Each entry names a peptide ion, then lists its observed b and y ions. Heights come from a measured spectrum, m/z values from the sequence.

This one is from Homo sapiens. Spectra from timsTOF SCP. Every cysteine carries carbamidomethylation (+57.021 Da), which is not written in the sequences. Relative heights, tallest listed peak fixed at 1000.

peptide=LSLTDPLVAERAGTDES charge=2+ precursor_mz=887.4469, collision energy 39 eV
235.092(630) = y2,
314.207(652) = b3,
350.119(457) = y3,
415.255(1000) = b4,
508.189(141) = y5,
530.282(402) = b5,
579.226(598) = y6,
627.335(370) = b6,
735.327(424) = y7,
740.419(500) = b7,
839.487(576) = b8,
864.369(543) = y8,
910.524(489) = b9,
935.406(630) = y9,
1034.475(739) = y10,
1147.559(402) = y11,
1244.612(109) = y12,
1359.639(598) = y13,
1460.686(228) = y14

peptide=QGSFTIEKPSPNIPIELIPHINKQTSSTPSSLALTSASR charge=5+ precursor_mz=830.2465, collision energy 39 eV
420.220(909) = y4,
521.235(558) = b5,
521.268(662) = y5,
545.299(506) = y11++,
634.320(623) = b6,
634.352(584) = y6,
643.822(415) = b12++,
682.854(740) = y14++,
705.389(480) = y7,
748.891(857) = b14++,
763.362(611) = b7,
818.473(688) = y8,
861.455(558) = y17++,
905.505(1000) = y9,
992.537(701) = y10,
1043.548(870) = y20++,
1089.590(273) = y11,
1092.074(234) = y21++,
1213.658(117) = b22++,
1399.722(649) = b13

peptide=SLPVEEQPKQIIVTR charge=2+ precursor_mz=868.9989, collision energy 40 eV
298.176(563) = b3,
397.245(954) = b4,
488.319(356) = y4,
526.287(598) = b5,
655.330(609) = b6,
729.462(1000) = y6,
954.609(448) = y8,
1082.668(241) = y9,
1340.753(230) = y11

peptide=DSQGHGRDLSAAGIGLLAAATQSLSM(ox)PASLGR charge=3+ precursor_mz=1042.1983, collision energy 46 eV
345.224(632) = y3,
388.146(160) = b4,
432.257(472) = y4,
527.239(1000) = b10++,
562.758(88) = b11++,
600.346(376) = y6,
626.787(672) = b13++,
683.329(976) = b14++,
703.359(232) = y14++,
711.840(552) = b15++,
747.382(488) = y7,
768.382(704) = b16++,
824.924(528) = b17++,
834.414(736) = y8,
860.442(216) = b18++,
895.961(616) = b19++,
931.479(504) = b20++,
947.498(624) = y9,
1034.530(648) = y10,
1053.471(88) = b10,
1162.589(512) = y11,
1263.636(624) = y12

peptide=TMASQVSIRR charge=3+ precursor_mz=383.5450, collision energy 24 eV
233.095(563) = b2,
266.172(444) = y4++,
315.706(474) = y5++,
379.735(274) = y6++,
423.251(637) = y7++,
458.770(1000) = y8++,
524.290(629) = y9++,
531.336(156) = y4,
630.405(393) = y5,
845.495(81) = y7

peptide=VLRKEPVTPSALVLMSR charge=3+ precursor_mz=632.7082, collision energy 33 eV
262.151(490) = y2,
362.229(252) = b6++,
369.261(395) = b3,
393.191(762) = y3,
411.763(544) = b7++,
462.287(551) = b8++,
487.279(762) = y9++,
497.356(150) = b4,
506.276(571) = y4,
510.814(660) = b9++,
537.802(1000) = y10++,
554.330(408) = b10++,
589.848(347) = b11++,
605.344(714) = y5,
626.398(326) = b5,
646.390(347) = b12++,
695.924(340) = b13++,
718.428(605) = y6,
723.451(340) = b6,
764.432(694) = y14++,
789.465(88) = y7,
822.520(259) = b7,
876.497(626) = y8,
923.567(463) = b8,
973.550(381) = y9,
1074.598(333) = y10,
1173.666(61) = y11

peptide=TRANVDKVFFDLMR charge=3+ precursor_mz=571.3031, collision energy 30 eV
271.656(496) = b5++,
306.159(669) = y2,
329.169(646) = b6++,
329.193(406) = b3,
419.243(534) = y3,
442.751(602) = b8++,
443.236(511) = b4,
516.285(579) = b9++,
534.270(602) = y4,
542.305(459) = b5,
635.337(301) = y10++,
647.333(414) = b11++,
657.331(1000) = b6,
681.339(978) = y5,
769.395(564) = b13++,
785.426(398) = b7,
828.407(910) = y6,
884.495(917) = b8,
927.476(203) = y7,
1055.571(68) = y8,
1170.598(158) = y9